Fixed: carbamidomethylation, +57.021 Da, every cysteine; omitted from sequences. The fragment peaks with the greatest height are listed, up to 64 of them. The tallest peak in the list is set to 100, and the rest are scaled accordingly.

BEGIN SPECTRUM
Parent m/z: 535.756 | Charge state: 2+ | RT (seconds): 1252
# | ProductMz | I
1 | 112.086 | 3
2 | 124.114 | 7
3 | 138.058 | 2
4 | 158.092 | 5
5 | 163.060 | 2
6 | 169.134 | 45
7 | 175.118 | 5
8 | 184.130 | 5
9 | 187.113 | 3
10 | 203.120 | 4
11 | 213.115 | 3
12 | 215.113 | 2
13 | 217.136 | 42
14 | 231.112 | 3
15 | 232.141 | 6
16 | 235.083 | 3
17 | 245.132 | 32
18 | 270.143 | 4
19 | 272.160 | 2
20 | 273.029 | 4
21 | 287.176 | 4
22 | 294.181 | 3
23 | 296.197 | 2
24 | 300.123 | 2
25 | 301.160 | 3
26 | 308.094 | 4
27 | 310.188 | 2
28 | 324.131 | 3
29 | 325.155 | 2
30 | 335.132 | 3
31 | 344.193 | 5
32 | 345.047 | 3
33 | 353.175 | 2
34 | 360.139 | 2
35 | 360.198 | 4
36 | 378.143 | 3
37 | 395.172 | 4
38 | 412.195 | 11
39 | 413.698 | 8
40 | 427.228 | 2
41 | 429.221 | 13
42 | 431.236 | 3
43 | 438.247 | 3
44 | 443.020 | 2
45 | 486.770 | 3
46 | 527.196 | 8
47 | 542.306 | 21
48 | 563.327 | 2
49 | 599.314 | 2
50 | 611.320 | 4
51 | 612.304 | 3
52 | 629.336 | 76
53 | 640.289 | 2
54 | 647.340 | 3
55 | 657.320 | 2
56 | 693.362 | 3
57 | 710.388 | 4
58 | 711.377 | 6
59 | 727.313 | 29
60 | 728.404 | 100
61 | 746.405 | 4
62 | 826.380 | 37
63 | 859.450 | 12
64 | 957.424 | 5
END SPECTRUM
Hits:
* LMVSLS(+79.97)QGR (very strong, 99%)
Modified residues: phosphorylation on S6; Elemental formula: C41H76N13O16PS; Monoisotopic mass: 1069.4991 Da; Intensity explained: 69%; Cleavages seen: 8 of 8; Observed mass: 1069.497 Da; Stretches of unproven order: none
Labelled peaks:
175.12  y1
232.14  y2
360.20  y3
527.20  y4
640.29  y5
727.31  y6
826.38  y7
413.70  y7^2+
957.42  y8
245.13  b2
431.24  b4
158.09  y1-NH3
215.11  y2-NH3
429.22  y4-H3PO4
542.31  y5-H3PO4
629.34  y6-H3PO4
728.40  y7-H3PO4
859.45  y8-H3PO4
217.14  a2
486.77  prec-H3PO4^2+
112.09  R-NH3 immonium

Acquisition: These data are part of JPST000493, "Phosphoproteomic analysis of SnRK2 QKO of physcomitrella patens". Sample conditions: organism: Physcomitrella patens. The proteins had been digested by trypsin. Data were collected on TripleTOF 5600.